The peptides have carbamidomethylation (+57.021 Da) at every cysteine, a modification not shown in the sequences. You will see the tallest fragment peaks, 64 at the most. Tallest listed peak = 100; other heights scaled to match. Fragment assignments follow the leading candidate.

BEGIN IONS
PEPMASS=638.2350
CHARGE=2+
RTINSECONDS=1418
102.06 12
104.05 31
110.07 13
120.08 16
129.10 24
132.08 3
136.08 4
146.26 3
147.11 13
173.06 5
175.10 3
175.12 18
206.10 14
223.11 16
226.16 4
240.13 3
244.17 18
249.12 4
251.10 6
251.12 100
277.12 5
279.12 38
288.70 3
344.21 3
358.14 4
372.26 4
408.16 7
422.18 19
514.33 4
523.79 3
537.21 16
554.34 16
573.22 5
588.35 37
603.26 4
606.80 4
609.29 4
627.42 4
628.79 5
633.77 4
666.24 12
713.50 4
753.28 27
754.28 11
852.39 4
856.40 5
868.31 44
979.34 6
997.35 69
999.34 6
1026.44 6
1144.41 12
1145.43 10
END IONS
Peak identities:
| m/z | ion |
|---|---|
| 102.06 | Imm-E |
| 104.05 | Imm-M |
| 120.08 | Imm-F |
| 175.12 | y1 |
| 249.12 | internal FE-CO |
| 251.12 | a2 |
| 277.12 | internal FE |
| 279.12 | b2 |
| 408.16 | b3 |
| 422.18 | y3 |
| 537.21 | y4 |
| 666.24 | y5 |
| 753.28 | y6 |
| 868.31 | y7 |
| 979.34 | y8-H2O |
| 997.35 | y8 |
| 1144.41 | y9 |
Candidate sequences:
#1 MFEDSQ[Deamidated]DSCR	weak
#2 MFEDSEDSCR	weak
Observed mass: 1274.455 Da

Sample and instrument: The sample derives from Homo sapiens. Conditions of this sample: strain: U2OS; treatment: untreated; time: 0 h; extract: His10-SUMO-2 conjugate purification (denaturing). Peptides were produced with trypsin as the protease. The experiment used HCD for fragmentation.